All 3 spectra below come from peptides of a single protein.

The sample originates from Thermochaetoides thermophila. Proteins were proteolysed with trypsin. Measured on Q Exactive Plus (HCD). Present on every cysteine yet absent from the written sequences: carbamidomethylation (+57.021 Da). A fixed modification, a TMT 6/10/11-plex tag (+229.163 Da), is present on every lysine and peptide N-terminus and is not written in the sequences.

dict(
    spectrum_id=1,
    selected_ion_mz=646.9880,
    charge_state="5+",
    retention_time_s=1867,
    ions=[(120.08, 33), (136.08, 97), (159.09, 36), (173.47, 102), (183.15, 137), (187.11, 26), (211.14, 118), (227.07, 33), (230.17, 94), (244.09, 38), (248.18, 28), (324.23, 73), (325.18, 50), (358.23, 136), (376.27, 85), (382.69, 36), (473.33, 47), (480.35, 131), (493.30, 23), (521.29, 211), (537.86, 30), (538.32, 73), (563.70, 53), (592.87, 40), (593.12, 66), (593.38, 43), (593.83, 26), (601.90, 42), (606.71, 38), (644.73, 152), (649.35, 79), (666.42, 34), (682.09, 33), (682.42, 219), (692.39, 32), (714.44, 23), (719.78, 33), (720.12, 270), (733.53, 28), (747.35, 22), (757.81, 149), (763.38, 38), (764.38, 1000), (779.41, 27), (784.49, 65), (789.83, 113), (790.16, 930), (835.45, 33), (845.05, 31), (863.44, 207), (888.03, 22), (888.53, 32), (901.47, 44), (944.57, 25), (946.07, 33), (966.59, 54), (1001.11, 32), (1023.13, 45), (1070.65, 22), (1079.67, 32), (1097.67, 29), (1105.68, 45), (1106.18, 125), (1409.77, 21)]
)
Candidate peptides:
  GAYQDVPLLLNEKEQDLLKK	99%
Fragment annotation:
immonium Y: 136.08
int PL-CO: 183.15
int PL: 211.14
intact tag: 230.17
int QD: 244.09
int PLL: 324.23
b2: 358.23
y1: 376.27
y4(2+): 480.35
a3: 493.30
b3: 521.29
y5(2+): 537.86
y8(3+): 563.70
y6-NH3(2+): 593.38
y6(2+): 601.90
y9(3+): 606.71
y10(3+): 644.73
b4: 649.35
y7(2+): 666.42
y11(3+): 682.42
y12(3+): 720.12
y2: 733.53
b5-NH3: 747.35
y13(3+): 757.81
b5: 764.38
y14(3+): 790.16
a6: 835.45
y8(2+): 845.05
b6: 863.44
y10(2+): 966.59
y11(2+): 1023.13
y12(2+): 1079.67

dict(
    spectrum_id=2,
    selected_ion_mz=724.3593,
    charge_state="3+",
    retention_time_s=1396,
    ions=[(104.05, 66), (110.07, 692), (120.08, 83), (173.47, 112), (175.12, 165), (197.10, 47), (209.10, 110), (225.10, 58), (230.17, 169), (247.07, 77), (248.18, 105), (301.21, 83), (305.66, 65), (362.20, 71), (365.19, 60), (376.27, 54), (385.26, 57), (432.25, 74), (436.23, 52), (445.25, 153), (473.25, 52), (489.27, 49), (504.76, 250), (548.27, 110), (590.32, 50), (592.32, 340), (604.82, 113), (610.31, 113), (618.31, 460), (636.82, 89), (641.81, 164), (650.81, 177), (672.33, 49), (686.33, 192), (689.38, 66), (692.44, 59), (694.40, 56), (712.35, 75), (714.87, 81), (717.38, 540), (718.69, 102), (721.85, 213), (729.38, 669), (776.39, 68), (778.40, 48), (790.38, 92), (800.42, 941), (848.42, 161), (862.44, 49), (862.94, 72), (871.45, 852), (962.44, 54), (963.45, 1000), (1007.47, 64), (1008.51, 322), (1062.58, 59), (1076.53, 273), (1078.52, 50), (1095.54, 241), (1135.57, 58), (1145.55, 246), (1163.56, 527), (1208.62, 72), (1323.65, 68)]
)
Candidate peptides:
  AMGEVMDLSHAAHFAQAR	99%
Fragment annotation:
immonium M: 104.05
immonium H: 110.07
immonium F: 120.08
y1: 175.12
int SH-CO: 197.10
int HA: 209.10
int SH: 225.10
intact tag: 230.17
int MD: 247.07
b1: 301.21
y6(2+): 365.19
b2: 432.25
y8(2+): 436.23
y4: 445.25
b3: 489.27
y9(2+): 504.76
y10(2+): 548.27
a4: 590.32
y5: 592.32
y11(2+): 604.82
b4: 618.31
b10-H2O(2+): 641.81
b10(2+): 650.81
b11(2+): 686.33
a5: 689.38
y6-NH3: 712.35
b5: 717.38
prec-NH3(3+): 718.69
b12(2+): 721.85
y6: 729.38
b13(2+): 790.38
y7: 800.42
b6: 848.42
y8: 871.45
b7: 963.45
y9: 1008.51
b8: 1076.53
y10-NH3: 1078.52
y10: 1095.54
a9: 1135.57
b9-H2O: 1145.55
b9: 1163.56
y11: 1208.62
y12: 1323.65

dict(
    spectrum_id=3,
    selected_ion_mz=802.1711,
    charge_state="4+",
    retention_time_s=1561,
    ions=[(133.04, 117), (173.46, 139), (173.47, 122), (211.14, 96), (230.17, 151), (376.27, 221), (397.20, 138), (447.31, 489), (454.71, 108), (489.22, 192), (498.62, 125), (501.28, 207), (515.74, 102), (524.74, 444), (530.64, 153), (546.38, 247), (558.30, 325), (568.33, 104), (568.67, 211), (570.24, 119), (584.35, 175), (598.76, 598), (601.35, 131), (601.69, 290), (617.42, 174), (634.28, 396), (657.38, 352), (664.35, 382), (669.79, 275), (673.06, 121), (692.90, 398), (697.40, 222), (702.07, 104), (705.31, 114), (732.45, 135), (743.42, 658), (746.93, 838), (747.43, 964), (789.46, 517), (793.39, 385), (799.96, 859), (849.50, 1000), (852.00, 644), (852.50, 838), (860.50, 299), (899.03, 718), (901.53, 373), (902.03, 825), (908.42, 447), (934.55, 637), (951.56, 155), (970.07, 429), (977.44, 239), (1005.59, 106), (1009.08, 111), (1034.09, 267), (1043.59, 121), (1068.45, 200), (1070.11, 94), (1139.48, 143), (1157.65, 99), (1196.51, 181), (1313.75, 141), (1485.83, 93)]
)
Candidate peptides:
  VGDYEDCAGAAAVVITAGVNQKPGQTR	99%
Fragment annotation:
immonium C(cam): 133.04
intact tag: 230.17
b3: 501.28
y5: 558.30
y10(2+): 657.38
b4: 664.35
y11(2+): 692.90
y12(2+): 743.42
b5: 793.39
y13(2+): 799.96
y14(2+): 849.50
y15(2+): 899.03
b6: 908.42
y16(2+): 934.55
y17(2+): 970.07
y18(2+): 1005.59
y19(2+): 1034.09
b7: 1068.45
b8: 1139.48
y8: 1157.65
b9: 1196.51
y10: 1313.75
y12: 1485.83

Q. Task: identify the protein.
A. L-lactate dehydrogenase (CTHT_0055530, G0SC13, Chaetomium thermophilum).

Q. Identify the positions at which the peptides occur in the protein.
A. AMGEVMDLSHAAHFAQAR (48-65), VGDYEDCAGAAAVVITAGVNQKPGQTR (68-94), GAYQDVPLLLNEKEQDLLKK (285-304).

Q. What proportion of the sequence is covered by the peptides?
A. 65 of its 316 residues (21%).